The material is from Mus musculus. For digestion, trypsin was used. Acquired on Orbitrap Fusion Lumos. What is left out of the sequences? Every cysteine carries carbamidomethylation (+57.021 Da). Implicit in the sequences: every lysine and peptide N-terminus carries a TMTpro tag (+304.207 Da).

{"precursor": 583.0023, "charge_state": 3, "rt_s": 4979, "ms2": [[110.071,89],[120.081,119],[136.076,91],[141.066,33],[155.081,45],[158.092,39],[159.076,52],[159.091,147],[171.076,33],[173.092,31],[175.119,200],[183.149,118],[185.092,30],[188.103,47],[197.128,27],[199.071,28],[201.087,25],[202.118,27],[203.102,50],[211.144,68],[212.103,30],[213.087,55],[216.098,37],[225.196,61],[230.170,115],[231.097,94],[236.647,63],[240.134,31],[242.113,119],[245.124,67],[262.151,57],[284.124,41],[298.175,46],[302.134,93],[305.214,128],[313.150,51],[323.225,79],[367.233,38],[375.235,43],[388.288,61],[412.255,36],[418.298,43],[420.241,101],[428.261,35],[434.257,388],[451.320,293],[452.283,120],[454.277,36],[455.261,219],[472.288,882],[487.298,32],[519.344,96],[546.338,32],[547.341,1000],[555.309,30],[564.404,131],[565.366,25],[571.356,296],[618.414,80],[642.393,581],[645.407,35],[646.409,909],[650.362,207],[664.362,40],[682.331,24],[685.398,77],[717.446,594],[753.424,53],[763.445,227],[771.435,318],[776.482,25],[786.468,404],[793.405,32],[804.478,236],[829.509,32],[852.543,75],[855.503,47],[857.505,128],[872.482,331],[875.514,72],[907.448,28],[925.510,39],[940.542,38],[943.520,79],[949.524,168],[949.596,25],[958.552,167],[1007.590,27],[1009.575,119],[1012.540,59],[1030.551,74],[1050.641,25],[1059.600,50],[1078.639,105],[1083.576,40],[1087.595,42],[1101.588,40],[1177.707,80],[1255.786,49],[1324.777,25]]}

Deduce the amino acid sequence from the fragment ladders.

The neutral mass calculated from the precursor m/z 583.0023 and charge 3+ is 1745.985 Da.

Starting from water plus a proton (19.018), the y series reads from the C-terminus:
y1 175.119: +156.101 = R
y2 262.151: +87.032 = S
y3 375.235: +113.084 = L/I
y4 472.288: +97.053 = P
y5 571.356: +99.068 = V
y6 642.393: +71.037 = A
y7 771.435: +129.042 = E
y8 872.482: +101.047 = T
y9 943.520: +71.038 = A
y10 1030.551: +87.031 = S
y11 1101.588: +71.037 = A
Taking the last y ion from MH+ leaves 645.40 = unidentified residues

b-ion series, N-terminus onward, starting at 1.007 (a proton):
b1 434.257: +433.250 = E with the terminal +304.21
b2 547.341: +113.084 = L/I
b3 646.409: +99.068 = V
b4 717.446: +71.037 = A
b5 804.478: +87.032 = S
b6 875.514: +71.036 = A

Record: peptide ELVASATEAVPISR, matched; mass 1745.985 Da, calculated. These steps cannot tell L from I.

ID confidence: 0.99
Matched peaks:
- y1, 175.119
- y2, 262.151
- y3, 375.235
- y4, 472.288
- y4^2, 236.647
- y5, 571.356
- y6, 642.393
- y7, 771.435
- y8, 872.482
- y9, 943.520
- y10, 1030.551
- y11, 1101.588
- b1, 434.257
- b2, 547.341
- b3, 646.409
- b4, 717.446
- b5, 804.478
- b6, 875.514
- y1-NH3, 158.092
- y2-NH3, 245.124
- y4-H2O, 454.277
- y4-NH3, 455.261
- y7-H2O, 753.424
- y9-H2O, 925.510
- y10-H2O, 1012.540
- y11-H2O, 1083.576
- b5-H2O, 786.468
- b6-H2O, 857.505
- b7-H2O, 958.552
- b8-H2O, 1087.595
- a2, 519.344
- a3, 618.414
- a5, 776.482
- internal-AS-H2O, 141.066
- internal-AT-H2O, 155.081
- internal-AS, 159.076
- internal-AT, 173.092
- internal-PI-CO, 183.149
- internal-VP, 197.128
- internal-EA, 201.087
- internal-TE-CO, 203.102
- internal-PI, 211.144
- internal-TE-H2O, 213.087
- internal-TE, 231.097
- internal-ATE-H2O, 284.124
- internal-PIS, 298.175
- internal-ATE, 302.134
- intact tag, 305.214